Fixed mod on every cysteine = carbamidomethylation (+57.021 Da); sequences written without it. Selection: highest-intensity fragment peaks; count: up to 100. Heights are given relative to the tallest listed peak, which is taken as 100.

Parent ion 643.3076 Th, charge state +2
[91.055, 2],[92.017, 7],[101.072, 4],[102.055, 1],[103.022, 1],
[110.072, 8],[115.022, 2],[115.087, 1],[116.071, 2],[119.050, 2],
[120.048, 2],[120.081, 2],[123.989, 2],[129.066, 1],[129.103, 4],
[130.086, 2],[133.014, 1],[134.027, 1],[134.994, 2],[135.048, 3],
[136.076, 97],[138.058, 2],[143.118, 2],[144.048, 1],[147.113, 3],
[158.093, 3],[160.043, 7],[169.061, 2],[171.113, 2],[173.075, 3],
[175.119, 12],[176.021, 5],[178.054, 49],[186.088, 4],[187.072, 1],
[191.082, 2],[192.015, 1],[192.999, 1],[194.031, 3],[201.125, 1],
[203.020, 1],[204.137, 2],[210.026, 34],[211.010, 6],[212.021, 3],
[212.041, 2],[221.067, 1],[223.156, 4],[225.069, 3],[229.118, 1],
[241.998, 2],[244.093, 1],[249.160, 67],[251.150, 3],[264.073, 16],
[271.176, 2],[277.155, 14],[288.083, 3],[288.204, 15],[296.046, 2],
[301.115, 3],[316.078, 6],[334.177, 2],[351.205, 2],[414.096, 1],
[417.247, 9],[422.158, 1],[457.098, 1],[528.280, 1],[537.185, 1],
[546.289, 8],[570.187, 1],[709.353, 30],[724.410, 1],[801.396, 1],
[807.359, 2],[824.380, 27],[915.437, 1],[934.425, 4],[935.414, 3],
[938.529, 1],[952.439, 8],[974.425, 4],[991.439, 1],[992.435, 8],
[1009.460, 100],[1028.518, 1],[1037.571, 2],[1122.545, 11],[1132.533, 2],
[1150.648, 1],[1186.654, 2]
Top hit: YLGQDYEQ[Deamidated]LR
Reliability: confident
Calculated monoisotopic mass: 1284.5986 Da | Cleavages seen: 9 of 9 | Organism: Homo sapiens | Order taken from the database: none
Explained peaks: immonium Q (101.072) | immonium E (102.055) | immonium Y (136.076) | LG-28 internal (143.118) | y1-17 (158.093) | LG internal (171.113) | y1 (175.119) | GQ internal (186.088) | QD internal (244.093) | a2 (249.160) | y2-17 (271.176) | b2 (277.155) | y2 (288.204) | GQD internal (301.115) | b3 (334.177) | y3 (417.247) | YEQ[Deamidated] internal (422.158) | y4-18 (528.280) | DYEQ[Deamidated] internal (537.185) | y4 (546.289) | y5 (709.353) | y6-17 (807.359) | y6 (824.380) | y7-18 (934.425) | y7-17 (935.414) | y7 (952.439) | y8-17 (992.435) | y8 (1009.460) | y9 (1122.545)

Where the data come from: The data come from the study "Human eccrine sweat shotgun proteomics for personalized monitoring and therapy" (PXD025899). Source organism: Homo sapiens. The sample: material: eccrine sweat; clinical group: healthy. Peptides were generated by digestion with trypsin. Source instrument: Q Exactive Plus. Charge deconvolution was applied to those fragments whose charge was readable.